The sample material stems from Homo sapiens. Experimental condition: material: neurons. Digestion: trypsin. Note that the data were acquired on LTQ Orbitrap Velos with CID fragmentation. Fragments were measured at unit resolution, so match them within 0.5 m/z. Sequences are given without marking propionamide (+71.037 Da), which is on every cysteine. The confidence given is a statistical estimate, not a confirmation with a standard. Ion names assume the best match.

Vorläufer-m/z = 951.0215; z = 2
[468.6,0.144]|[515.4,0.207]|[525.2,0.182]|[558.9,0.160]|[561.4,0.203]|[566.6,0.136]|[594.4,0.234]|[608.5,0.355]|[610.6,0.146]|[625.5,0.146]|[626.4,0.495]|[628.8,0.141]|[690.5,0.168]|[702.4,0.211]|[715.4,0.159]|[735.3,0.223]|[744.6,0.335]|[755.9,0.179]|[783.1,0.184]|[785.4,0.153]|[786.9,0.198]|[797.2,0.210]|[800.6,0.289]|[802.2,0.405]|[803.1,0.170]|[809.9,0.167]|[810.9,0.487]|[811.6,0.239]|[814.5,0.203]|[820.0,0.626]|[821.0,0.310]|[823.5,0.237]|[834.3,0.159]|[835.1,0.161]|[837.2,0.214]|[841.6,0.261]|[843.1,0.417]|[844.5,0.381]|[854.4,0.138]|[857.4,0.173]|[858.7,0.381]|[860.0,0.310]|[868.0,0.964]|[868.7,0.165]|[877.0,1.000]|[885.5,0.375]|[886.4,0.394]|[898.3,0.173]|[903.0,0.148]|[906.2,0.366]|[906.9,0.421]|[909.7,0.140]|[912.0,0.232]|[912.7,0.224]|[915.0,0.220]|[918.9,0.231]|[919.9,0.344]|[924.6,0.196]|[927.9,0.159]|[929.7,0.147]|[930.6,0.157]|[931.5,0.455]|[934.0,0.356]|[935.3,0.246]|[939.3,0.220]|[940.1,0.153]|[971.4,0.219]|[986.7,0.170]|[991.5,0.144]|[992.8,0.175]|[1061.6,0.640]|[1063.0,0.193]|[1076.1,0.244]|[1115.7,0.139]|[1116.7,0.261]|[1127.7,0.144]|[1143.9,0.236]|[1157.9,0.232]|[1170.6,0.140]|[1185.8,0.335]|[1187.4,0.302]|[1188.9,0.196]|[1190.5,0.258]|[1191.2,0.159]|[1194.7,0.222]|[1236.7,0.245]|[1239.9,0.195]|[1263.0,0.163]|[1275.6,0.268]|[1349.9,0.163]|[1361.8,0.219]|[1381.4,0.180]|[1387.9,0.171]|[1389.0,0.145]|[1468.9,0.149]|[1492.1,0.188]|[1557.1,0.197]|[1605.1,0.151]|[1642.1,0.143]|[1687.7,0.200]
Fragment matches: 561.4 (y5) | 1275.6 (y13) | 626.4 (b6) | 841.6 (b8) | 912.7 (b9) | 1127.7 (b11) | 1468.9 (b15) | 1170.6 (y12-18) | 608.5 (b6-18) | 823.5 (b8-18)
Likeliest peptide: ALTQVLSQANTGGVQSTLL [55%]